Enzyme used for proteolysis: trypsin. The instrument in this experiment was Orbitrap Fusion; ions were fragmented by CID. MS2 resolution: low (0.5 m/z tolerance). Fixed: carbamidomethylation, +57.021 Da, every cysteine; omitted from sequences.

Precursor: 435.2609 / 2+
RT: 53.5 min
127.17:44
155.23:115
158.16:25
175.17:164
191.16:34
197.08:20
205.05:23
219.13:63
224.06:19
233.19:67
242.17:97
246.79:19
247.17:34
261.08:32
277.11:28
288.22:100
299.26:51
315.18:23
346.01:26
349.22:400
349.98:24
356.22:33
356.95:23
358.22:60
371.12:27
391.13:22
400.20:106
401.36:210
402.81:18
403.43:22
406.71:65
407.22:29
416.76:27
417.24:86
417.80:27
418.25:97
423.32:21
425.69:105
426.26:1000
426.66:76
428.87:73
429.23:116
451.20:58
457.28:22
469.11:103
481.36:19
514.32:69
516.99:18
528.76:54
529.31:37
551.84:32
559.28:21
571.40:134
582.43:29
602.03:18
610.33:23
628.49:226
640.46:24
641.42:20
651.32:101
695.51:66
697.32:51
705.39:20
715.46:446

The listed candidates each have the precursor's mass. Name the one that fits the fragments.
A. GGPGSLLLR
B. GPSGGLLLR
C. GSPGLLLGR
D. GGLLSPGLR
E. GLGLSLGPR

The answer is B, GPSGGLLLR.

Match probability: 99%
What each peak is: 175.17 -> y1, 288.22 -> y2, 401.36 -> y3, 514.32 -> y4, 571.40 -> y5, 628.49 -> y6, 715.46 -> y7, 155.23 -> b2, 242.17 -> b3, 299.26 -> b4, 356.22 -> b5, 582.43 -> b7, 695.51 -> b8, 158.16 -> y1-NH3, 349.22 -> y7-H2O²⁺, 451.20 -> b6-H2O, 127.17 -> a2, 426.26 -> prec-H2O²⁺